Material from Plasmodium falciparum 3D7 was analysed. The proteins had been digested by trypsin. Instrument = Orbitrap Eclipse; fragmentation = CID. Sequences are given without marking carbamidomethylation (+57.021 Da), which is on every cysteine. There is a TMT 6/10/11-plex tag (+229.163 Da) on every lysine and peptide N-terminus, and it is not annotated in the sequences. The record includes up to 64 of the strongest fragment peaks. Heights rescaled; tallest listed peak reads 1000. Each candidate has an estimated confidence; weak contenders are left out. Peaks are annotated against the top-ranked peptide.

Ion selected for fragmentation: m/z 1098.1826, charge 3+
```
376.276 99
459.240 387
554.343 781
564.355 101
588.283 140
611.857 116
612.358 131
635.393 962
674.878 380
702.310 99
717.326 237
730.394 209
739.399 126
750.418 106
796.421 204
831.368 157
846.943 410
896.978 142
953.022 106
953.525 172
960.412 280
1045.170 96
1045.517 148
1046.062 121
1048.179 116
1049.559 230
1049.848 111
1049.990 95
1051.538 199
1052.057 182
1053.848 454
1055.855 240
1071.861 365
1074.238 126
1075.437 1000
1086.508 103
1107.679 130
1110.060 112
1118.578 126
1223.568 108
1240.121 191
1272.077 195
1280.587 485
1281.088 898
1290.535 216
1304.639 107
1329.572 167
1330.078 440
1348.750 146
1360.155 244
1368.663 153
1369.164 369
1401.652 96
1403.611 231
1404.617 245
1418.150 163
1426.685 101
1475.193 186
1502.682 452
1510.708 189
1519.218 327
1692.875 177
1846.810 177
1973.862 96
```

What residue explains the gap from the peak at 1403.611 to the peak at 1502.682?
A difference of 99.071 is observed; it matches valine (V), residue mass 99.068.

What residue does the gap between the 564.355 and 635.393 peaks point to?
Peak-to-peak difference 71.038; matches alanine (A), residue mass 71.037.

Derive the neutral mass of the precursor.
It comes to 3291.526 Da, via (m/z − 1.00728) × 3.

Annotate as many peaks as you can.
376.276 = y1+, 459.240 = b2+, 554.343 = y6++, 564.355 = y3+, 588.283 = b3+, 611.857 = y7++, 612.358 = y7++ iso1, 635.393 = y4+, 674.878 = y9-H3PO4++, 717.326 = b4+, 739.399 = y10-H3PO4++, 750.418 = y5+, 796.421 = y11-H3PO4++, 831.368 = b5+, 846.943 = y12-H3PO4++, 953.022 = y14-H3PO4++, 953.525 = y14-H3PO4++ iso1, 960.412 = b6+, 1075.437 = b7+, 1107.679 = y6+, 1280.587 = b19-H3PO4++, 1281.088 = b19-H3PO4++ iso1, 1290.535 = b9+, 1329.572 = b19++, 1330.078 = b19++ iso1, 1348.750 = y9-H3PO4+, 1368.663 = y21-H3PO4++, 1369.164 = y21-H3PO4++ iso1, 1403.611 = b10+, 1404.617 = b10+ iso1, 1502.682 = b11+, 1692.875 = y12-H3PO4+, 1846.810 = b14+

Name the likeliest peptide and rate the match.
{"NDEENEDSQLVTNEGS[Phospho]DKDASTK": "near certain"}

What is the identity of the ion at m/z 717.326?
m/z 717.326 is labelled b4+, which refers to the first 4 residues (NDEE), charge 1+.

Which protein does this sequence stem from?
Kelch domain-containing protein, putative (PF3D7_1468100, Q8IKF6), residues 1705 to 1727.

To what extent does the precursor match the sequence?
Referenced to the computed m/z of 1098.1818, the error is +0.7 ppm.

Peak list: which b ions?
b2, b3, b4, b5, b6, b7, b9, b10, b11, b14 and b19.